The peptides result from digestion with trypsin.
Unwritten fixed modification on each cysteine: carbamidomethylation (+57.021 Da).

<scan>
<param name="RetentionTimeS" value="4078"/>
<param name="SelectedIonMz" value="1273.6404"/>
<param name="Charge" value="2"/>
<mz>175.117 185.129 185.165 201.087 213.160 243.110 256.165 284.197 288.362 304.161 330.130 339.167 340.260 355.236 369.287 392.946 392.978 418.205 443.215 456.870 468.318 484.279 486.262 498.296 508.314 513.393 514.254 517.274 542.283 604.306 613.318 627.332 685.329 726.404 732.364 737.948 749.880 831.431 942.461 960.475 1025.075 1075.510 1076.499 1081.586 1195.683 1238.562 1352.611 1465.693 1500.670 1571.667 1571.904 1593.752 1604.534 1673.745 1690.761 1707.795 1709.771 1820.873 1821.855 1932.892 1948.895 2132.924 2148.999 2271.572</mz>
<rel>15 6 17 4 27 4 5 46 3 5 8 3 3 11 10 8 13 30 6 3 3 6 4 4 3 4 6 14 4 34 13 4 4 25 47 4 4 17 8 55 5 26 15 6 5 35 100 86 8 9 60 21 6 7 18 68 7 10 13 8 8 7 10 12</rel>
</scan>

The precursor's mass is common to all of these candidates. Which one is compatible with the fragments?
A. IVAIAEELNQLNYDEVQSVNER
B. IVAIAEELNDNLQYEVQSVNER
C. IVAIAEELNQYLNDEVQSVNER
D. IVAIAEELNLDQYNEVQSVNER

Select A (IVAIAEELNQLNYDEVQSVNER). b and y ions matched in the spectrum: 20 for A, 16 for B, 18 for C and 16 for D.

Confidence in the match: very high, 98%
Identified fragments:
175.117	y1
185.129	internal AI
185.165	a2
201.087	internal AE
213.160	b2
243.110	internal NQ
256.165	internal AIA
284.197	b3
304.161	y2
330.130	internal AEE
355.236	internal VAIA
418.205	y3
443.215	internal IAEE
468.318	b5
517.274	y4
604.306	y5
726.404	b7
732.364	y6
831.431	y7
942.461	y8-H2O
960.475	y8
1075.510	y9
1081.586	b10
1238.562	y10
1352.611	y11
1465.693	y12
1593.752	y13
1690.761	y14-NH3
1707.795	y14
1820.873	y15
1932.892	y16-NH3